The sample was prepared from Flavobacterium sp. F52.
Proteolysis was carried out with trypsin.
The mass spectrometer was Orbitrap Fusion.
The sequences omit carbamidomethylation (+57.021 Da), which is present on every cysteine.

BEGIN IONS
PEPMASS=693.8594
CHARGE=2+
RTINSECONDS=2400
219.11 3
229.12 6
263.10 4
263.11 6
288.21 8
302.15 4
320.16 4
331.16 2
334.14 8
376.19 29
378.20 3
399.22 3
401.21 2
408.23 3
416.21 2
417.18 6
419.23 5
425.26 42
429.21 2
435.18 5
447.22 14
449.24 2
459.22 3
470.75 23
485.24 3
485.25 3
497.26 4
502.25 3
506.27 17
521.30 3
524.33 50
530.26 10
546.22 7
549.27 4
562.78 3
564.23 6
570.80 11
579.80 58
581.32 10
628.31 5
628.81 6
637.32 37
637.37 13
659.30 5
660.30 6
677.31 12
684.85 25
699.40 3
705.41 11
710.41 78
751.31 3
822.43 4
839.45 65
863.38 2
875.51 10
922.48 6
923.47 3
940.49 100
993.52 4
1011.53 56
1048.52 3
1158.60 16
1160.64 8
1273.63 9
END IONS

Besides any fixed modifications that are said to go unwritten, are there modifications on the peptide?
No modifications to list.

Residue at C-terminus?
R = arginine.

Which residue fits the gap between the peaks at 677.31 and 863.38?
Spacing 186.07 -> tryptophan (W), residue mass 186.08.

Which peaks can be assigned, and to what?
425.26 y3 +HLR, 524.33 y4 +V, 710.41 y5 +W, 839.45 y6 +E, 940.49 y7 +T, 470.75 y7^2, 1011.53 y8 +A, 506.27 y8^2, 1158.60 y9 +F, 579.80 y9^2, 1273.63 y10 +D, 637.32 y10^2, 229.12 b2 +ID, 376.19 b3 +F, 447.22 b4 +A, 677.31 b6 +TE, 863.38 b7 +W, 408.23 y3-NH3, 922.48 y7-H2O, 923.47 y7-NH3, 993.52 y8-H2O, 497.26 y8-H2O^2, 570.80 y9-H2O^2, 628.31 y10-H2O^2, 429.21 b4-H2O, 530.26 b5-H2O, 659.30 b6-H2O, 684.85 parent-H2O^2, 263.10 internal DF, 334.14 internal DFA, 417.18 internal TEW, 435.18 internal DFAT, 628.81 y10-H2O^2 isotope

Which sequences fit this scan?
{"IDFATEWVHLR": "99%"}